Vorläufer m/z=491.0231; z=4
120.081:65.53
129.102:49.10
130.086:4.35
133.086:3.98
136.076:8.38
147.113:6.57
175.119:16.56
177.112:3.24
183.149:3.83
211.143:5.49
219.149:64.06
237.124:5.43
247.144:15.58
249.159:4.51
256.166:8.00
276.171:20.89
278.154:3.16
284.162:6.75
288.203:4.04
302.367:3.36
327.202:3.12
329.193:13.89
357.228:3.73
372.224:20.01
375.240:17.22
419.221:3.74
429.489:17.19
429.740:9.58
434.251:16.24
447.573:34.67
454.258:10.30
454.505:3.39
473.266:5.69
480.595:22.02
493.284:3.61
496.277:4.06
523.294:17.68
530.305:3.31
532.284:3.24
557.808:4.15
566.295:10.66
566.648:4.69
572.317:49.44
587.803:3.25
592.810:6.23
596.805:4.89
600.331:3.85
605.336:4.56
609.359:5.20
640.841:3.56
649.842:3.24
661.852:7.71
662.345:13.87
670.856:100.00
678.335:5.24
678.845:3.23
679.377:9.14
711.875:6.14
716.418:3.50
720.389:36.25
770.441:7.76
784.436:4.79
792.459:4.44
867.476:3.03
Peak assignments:
ion	m/z
y_1	175.119
y_7 2+	493.284
y_7 3+	329.193
y_8 2+	557.808
y_10 2+	670.856
y_10 3+	447.573
y_11 2+	720.389
y_11 3+	480.595
y_12 2+	784.436
y_12 3+	523.294
y_13 3+	572.317
y_13 4+	429.489
y_14 3+	605.336
y_14 4+	454.258
b_2	247.144
y_10-H2O 2+	661.852
y_10-NH3 2+	662.345
y_11-NH3 2+	711.875
a_2	219.149
FK internal	276.171
VFK internal	375.240
imm F	120.081
y_13 4+ iso1	429.740
y_14 4+ iso1	454.505
Call: FVFKVPEEERLQQRR
Match confidence: 0.99
Next best: none
Molecular formula: C88H141N27O24
Theoretical neutral mass: 1960.0643 Da
Share of listed intensity explained: 68%
Order not fixed by the main ion series: P6-E7, E9-R14

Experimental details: The biological source of the sample is Homo sapiens. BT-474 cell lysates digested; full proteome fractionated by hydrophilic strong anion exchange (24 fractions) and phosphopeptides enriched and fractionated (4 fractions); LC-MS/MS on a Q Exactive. Recorded for this sample: material: cultured breast cancer cells; fraction: 01. Proteolytic enzyme: trypsin. Fragment ions were generated by HCD.